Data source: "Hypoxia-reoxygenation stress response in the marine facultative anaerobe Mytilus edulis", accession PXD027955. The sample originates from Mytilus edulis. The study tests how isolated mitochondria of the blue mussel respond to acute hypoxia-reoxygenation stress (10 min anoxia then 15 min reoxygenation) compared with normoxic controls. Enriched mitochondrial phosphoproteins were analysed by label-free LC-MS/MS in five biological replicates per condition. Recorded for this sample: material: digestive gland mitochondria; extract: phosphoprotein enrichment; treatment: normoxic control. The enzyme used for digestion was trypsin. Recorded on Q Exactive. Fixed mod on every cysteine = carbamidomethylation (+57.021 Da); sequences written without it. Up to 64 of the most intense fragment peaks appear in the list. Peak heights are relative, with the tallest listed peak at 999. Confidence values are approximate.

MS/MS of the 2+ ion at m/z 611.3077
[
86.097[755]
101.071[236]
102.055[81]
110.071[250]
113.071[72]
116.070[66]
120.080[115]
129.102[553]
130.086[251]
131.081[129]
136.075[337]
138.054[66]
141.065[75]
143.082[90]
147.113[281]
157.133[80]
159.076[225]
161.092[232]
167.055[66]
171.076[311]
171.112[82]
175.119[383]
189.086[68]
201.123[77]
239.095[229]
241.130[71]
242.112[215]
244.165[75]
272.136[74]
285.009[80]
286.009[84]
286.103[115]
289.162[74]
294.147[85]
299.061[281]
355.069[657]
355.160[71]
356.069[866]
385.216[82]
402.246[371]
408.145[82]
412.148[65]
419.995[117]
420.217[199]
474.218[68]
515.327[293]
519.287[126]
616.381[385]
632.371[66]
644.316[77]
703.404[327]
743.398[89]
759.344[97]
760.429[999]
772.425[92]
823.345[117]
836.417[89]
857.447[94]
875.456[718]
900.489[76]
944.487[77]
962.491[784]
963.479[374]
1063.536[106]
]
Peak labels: immonium L/I = 86.097, a(2) = 131.081, b(2)-H2O = 141.065, b(2) = 159.076, int ST-CO = 161.092, int ST-H2O = 171.076, y(1) = 175.119, int ST = 189.086, b(3)-H2O = 242.112, y(2)-NH3 = 272.136, y(2) = 289.162, y(3)-NH3 = 385.216, y(3) = 402.246, y(4) = 515.327, y(5) = 616.381, y(6) = 703.404, y(7)-NH3 = 743.398, y(7) = 760.429, y(8)-H2O = 857.447, y(8) = 875.456, y(9)-H2O = 944.487, y(9) = 962.491, y(10) = 1063.536
Top candidate: ASTSDGSTILNR [0.99]
PTMs: none
Monoisotopic mass: 1220.5997 Da
Precursor error: +0.9 ppm
Cleavages seen: 10 of 11
Measured neutral mass: 1220.601 Da
Order not fixed by the main ion series: A1-S2